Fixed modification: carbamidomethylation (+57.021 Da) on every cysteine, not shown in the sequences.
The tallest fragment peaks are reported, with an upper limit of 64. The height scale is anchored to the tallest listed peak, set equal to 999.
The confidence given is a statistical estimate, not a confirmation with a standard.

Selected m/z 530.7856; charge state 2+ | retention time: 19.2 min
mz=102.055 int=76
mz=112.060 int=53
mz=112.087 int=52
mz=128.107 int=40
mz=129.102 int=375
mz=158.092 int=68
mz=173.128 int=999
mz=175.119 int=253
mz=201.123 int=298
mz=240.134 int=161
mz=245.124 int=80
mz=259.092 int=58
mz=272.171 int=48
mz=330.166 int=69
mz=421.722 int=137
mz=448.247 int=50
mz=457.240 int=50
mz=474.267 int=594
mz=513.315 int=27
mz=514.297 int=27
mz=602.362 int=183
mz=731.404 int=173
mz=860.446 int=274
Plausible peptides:
1. SLEEKPTTR (very strong, 99%)
Mods: none; Theoretical neutral mass: 1059.5560 Da; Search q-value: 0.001; From protein: DNA topoisomerase 1 (topA, P34185); Taxon: Synechococcus elongatus; Neutral mass: 1059.557 Da
Annotation:
175.119 y1
474.267 y4
602.362 y5
731.404 y6
860.446 y7
201.123 b2
330.166 b3
158.092 y1-17
457.240 y4-17
421.722 y7-18^2
173.128 a2
259.092 EE internal
102.055 imm. E
112.087 imm. R-17

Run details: Sample: Synechococcus elongatus PCC 7942 = FACHB-805. Conditions of this sample: strain: PCC 7942; material: isolated thylakoid membranes; genotype: wild type; medium: BG11; treatment: growth light (40 µmol photons m-2 s-1); time: 14 days. Peptides were generated by digestion with trypsin. The spectra were recorded on Q Exactive.